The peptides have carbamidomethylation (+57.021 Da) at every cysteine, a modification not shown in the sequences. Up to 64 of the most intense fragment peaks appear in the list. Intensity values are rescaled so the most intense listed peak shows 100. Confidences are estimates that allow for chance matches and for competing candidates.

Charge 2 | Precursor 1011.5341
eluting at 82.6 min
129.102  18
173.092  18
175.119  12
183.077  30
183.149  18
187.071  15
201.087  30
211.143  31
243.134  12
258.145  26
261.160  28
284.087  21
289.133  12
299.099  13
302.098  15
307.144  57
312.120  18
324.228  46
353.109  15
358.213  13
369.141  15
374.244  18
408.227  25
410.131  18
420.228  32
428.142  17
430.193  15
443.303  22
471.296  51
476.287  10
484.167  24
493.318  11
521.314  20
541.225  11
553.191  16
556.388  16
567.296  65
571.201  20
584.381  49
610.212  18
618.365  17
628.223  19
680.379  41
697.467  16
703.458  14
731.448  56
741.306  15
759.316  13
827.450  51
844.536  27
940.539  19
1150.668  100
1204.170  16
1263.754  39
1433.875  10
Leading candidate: EAEGDSGLLPLIFLFLCK 0.99
Calculated mass: 2021.0544 Da | Error: -0.3 ppm | Intensity explained: 77% | Bonds covered: 9 of 17 | Protein match: Serine/threonine-protein kinase 31 (STK31, Q9BXU1) | Position in protein: 783-800 | Organism: Homo sapiens | Observed mass: 2021.054 Da | Order not shown by the fragments: E1-A2, E3-L8, P10-L11, C17-K18
Peaks accounted for: 1150.668 (y9) | 567.296 (y4) | 307.144 (y2) | 731.448 (internal PLIFLF) | 471.296 (internal PLIF) | 827.450 (y6) | 584.381 (internal PLIFL) | 324.228 (internal LLP) | 680.379 (y5) | 1263.754 (y10) | 420.228 (y3) | 211.143 (internal LP) | 201.087 (b2) | 183.077 (b2-H2O) | 261.160 (internal IF) | 258.145 (internal SGL) | 408.227 (internal FLF) | 484.167 (b5-H2O) | 284.087 (internal EGD-H2O) | 571.201 (b6-H2O) | 521.314 (internal IFLF) | 628.223 (b7-H2O) | 940.539 (y7) | 183.149 (internal LP-CO) | 129.102 (y1-H2O) | 173.092 (a2) | 374.244 (internal LIF) | 312.120 (b3-H2O) | 369.141 (b4-H2O) | 741.306 (b8-H2O) | 187.071 (internal EG) | 302.098 (internal EGD) | 759.316 (b8) | 289.133 (y2-H2O)

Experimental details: Biological source: Homo sapiens. Conditions of this sample: clinical group: histologically normal; time: fetal; material: ovary; extract: basic reversed-phase peptide fractionation; method: basic reversed-phase fractionation, LTQ Orbitrap Elite; fraction: 03. The digesting enzyme was trypsin. MS/MS fragmentation: HCD.